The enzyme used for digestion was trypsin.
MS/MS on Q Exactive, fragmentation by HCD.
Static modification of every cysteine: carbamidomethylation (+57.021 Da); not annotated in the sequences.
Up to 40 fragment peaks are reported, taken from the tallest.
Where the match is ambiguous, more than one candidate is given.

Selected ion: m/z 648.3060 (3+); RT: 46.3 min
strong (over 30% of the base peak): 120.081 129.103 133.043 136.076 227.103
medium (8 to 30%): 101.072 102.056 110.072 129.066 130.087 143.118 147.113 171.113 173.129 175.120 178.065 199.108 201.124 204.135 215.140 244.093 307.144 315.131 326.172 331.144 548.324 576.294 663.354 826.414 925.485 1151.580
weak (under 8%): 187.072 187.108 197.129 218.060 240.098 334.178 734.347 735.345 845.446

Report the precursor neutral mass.
Mass (neutral) 1941.896 Da, computed as (m/z − 1.00728) × 3.

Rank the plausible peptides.
LGCQDAFPEVYDKICK (confidence 99%)

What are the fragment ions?
101.072 imm. Q, 102.056 imm. E, 120.081 imm. F, 129.103 y1-H2O+, 130.087 y1-NH3+, 133.043 imm. C(cam), 136.076 imm. Y, 143.118 a2+, 147.113 y1+, 171.113 b2+, 187.072 internal DA, 199.108 internal PE-CO, 218.060 internal GC, 227.103 internal PE, 244.093 internal QD, 307.144 y2+, 315.131 internal QDA, 326.172 internal PEV, 331.144 b3+, 548.324 y4+, 576.294 y9++, 663.354 y5+, 734.347 y12-NH3++, 826.414 y6+, 925.485 y7+, 1151.580 y9+